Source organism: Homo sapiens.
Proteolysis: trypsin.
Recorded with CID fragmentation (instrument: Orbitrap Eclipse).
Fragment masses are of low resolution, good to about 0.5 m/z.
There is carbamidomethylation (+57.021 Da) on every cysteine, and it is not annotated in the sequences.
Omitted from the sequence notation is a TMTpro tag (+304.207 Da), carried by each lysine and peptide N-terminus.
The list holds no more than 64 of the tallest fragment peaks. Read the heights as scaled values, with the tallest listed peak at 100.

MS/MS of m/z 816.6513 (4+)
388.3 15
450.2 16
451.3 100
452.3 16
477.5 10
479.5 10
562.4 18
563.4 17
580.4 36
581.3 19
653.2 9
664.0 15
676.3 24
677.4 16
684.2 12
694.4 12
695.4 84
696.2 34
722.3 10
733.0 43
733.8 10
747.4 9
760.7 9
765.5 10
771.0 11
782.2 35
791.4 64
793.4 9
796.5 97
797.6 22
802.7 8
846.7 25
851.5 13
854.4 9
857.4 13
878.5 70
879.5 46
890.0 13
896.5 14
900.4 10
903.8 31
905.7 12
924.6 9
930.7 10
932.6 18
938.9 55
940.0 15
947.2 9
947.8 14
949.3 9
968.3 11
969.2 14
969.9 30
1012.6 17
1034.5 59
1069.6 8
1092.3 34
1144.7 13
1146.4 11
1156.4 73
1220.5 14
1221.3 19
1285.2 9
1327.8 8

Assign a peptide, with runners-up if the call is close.
NGSLDSPGKQDTEEDEEEDEK
Confidence: 99%

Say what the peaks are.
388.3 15 ?
450.2 16 ?
451.3 100 y1
452.3 16 y1 iso1
477.5 10 y5++
479.5 10 ?
562.4 18 y2-H2O
563.4 17 ?
580.4 36 y2
581.3 19 ?
653.2 9 ?
664.0 15 y8++
676.3 24 ?
677.4 16 ?
684.2 12 ?
694.4 12 ?
695.4 84 y3
696.2 34 y3 iso1
722.3 10 ?
733.0 43 b9++
733.8 10 ?
747.4 9 ?
760.7 9 ?
765.5 10 ?
771.0 11 ?
782.2 35 ?
791.4 64 b5
793.4 9 ?
796.5 97 y15+++ or b10++
797.6 22 ?
802.7 8 ?
846.7 25 ?
851.5 13 ?
854.4 9 b11++
857.4 13 ?
878.5 70 b6
879.5 46 b6 iso1
890.0 13 ?
896.5 14 ?
900.4 10 y12++
903.8 31 ?
905.7 12 ?
924.6 9 ?
930.7 10 ?
932.6 18 ?
938.9 55 ?
940.0 15 ?
947.2 9 ?
947.8 14 ?
949.3 9 ?
968.3 11 ?
969.2 14 ?
969.9 30 b13++
1012.6 17 ?
1034.5 59 b14++
1069.6 8 ?
1092.3 34 ?
1144.7 13 ?
1146.4 11 ?
1156.4 73 b16++
1220.5 14 ?
1221.3 19 ?
1285.2 9 b18++
1327.8 8 ?

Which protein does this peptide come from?
Nuclear migration protein nudC (NUDC, Q9Y266), residues 134 to 154.